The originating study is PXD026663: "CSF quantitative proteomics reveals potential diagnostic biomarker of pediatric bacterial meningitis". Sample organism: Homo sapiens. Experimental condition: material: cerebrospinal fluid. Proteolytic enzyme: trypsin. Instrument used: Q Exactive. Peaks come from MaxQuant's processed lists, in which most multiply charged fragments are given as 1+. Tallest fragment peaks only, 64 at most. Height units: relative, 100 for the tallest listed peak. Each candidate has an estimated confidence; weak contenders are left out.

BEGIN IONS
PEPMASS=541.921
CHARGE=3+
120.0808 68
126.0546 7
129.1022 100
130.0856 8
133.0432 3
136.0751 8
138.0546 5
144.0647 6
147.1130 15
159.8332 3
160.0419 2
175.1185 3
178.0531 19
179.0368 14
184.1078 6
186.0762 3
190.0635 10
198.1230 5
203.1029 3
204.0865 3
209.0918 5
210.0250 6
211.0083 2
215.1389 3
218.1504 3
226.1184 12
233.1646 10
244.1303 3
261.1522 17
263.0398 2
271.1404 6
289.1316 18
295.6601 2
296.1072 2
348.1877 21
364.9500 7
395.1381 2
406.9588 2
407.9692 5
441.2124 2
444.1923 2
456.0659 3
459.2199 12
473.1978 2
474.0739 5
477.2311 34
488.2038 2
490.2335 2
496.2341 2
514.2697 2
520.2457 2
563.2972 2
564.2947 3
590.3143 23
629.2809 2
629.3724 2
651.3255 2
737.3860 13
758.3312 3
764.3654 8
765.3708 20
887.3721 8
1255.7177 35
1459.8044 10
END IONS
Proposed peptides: {"(cam)-VNKDDEEFIESNK": "moderate, 70%"}
Measured neutral mass: 1622.741 Da
Matched peaks:
F immonium 120.0808
a1 129.1022
y1-NH3 130.0856
y1 147.1130
y2-NH3 244.1303
y2 261.1522
b2 271.1404
y5 2+ 295.6601
y3 348.1877
b7 2+ 444.1923
y4-H2O 459.2199
int. NKDD 473.1978
y4 477.2311
b4 514.2697
y5 590.3143
b5 629.2809
y6 737.3860
b6 758.3312
b7 887.3721